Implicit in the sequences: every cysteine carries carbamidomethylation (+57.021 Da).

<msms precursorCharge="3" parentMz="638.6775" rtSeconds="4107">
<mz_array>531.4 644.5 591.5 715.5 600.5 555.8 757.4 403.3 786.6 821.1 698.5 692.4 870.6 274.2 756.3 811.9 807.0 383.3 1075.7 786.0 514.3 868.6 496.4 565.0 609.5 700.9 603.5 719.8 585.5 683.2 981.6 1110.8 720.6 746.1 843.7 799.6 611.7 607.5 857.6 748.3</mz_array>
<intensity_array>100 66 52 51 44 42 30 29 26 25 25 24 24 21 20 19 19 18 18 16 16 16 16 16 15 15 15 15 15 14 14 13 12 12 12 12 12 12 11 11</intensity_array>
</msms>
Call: EATVLKEDLEAALQEVR
Conf.: 99%
Mods: none
Elemental formula: C82H140N22O30
Calculated mass: 1913.0106 Da
Precursor mass error: +0.1 ppm
Explained intensity: 70%
Bond coverage: 11 of 16
Species: Rattus norvegicus
Stretches of unproven order: E1-A2, K6-E10
Labelled peaks: 274.2 y2, 383.3 b4-18, 403.3 y3, 496.4 b5-18, 514.3 b5 or y4-17, 531.4 y4, 555.8 b10-18(2+), 565.0 b10(2+), 591.5 b11-18(2+), 600.5 b11(2+), 644.5 y5, 700.9 y12(2+), 715.5 y6, 756.3 b14(2+), 757.4 y13(2+), 786.6 y7, 807.0 y14(2+), 811.9 b15-18(2+), 821.1 b15(2+), 857.6 y15(2+), 870.6 b16(2+)

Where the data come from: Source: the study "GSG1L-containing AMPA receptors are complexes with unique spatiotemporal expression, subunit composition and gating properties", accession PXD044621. Material from Rattus norvegicus was analysed. Sample conditions: material: brain membranes; extract: affinity purified protein complexes, in-gel tryptic digest. The enzyme used for digestion was trypsin. Measured on LTQ Orbitrap Elite. Low-resolution MS/MS; allow 0.5 m/z on fragment masses.